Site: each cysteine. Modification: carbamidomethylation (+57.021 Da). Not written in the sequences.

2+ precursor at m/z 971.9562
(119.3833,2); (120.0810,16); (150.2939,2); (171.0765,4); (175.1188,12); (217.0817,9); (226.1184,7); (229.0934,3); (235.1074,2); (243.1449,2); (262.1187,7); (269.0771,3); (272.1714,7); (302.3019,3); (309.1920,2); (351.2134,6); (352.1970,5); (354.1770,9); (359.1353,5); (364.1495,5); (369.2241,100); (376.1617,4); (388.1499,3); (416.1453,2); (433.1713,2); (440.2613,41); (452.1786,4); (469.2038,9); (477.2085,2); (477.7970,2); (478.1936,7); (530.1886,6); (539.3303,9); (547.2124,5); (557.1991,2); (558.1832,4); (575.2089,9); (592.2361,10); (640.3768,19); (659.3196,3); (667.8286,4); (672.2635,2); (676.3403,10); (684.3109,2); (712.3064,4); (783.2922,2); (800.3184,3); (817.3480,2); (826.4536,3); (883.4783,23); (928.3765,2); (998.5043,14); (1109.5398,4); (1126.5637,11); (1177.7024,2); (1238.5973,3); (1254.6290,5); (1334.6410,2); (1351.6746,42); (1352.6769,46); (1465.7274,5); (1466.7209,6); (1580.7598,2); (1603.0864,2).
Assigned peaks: 120.0810 -> imm F, 175.1188 -> y1, 217.0817 -> b2, 226.1184 -> internal PQ, 229.0934 -> internal NN, 262.1187 -> internal FN, 272.1714 -> y2, 351.2134 -> y3-H2O, 352.1970 -> y3-NH3, 354.1770 -> internal PQQ, 359.1353 -> internal DGW, 364.1495 -> b3, 369.2241 -> y3, 376.1617 -> internal FNN, 440.2613 -> y4, 469.2038 -> internal PQQD, 478.1936 -> b4, 539.3303 -> y5, 575.2089 -> b5-NH3, 592.2361 -> b5, 640.3768 -> y6, 667.8286 -> y12-NH3(2+), 672.2635 -> b6-NH3, 676.3403 -> y12(2+), 712.3064 -> internal PQQDGW, 800.3184 -> b7-NH3, 817.3480 -> b7, 826.4536 -> y7, 883.4783 -> y8, 928.3765 -> b8-NH3, 998.5043 -> y9, 1109.5398 -> y10-NH3, 1126.5637 -> y10, 1254.6290 -> y11, 1334.6410 -> y12-NH3, 1351.6746 -> y12, 1352.6769 -> y12 iso1, 1465.7274 -> y13, 1466.7209 -> y13 iso1
Candidate peptides:
1. TDFNNPQQDGWTVAPPR, 99%
Mods: none | Chemical formula: C85H123N25O28 | Mass error: +0.5 ppm | Source protein: Translation initiation factor 4F, ribosome/mRNA-bridging subunit (EIF-4G) (A0A0F7SGR1) | Species: Phaffia rhodozyma | Neutral mass: 1941.898 Da

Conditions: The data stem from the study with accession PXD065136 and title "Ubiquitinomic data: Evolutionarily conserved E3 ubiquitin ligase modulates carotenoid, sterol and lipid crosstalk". Source species: Phaffia rhodozyma. Sample conditions: strain: CBS 6938; material: cells; time: 12 h culture; extract: K-ε-GG ubiquitin remnant peptide enrichment. Protease for the digest: trypsin. Instrument used: Q Exactive HF-X. Fragmentation used: HCD.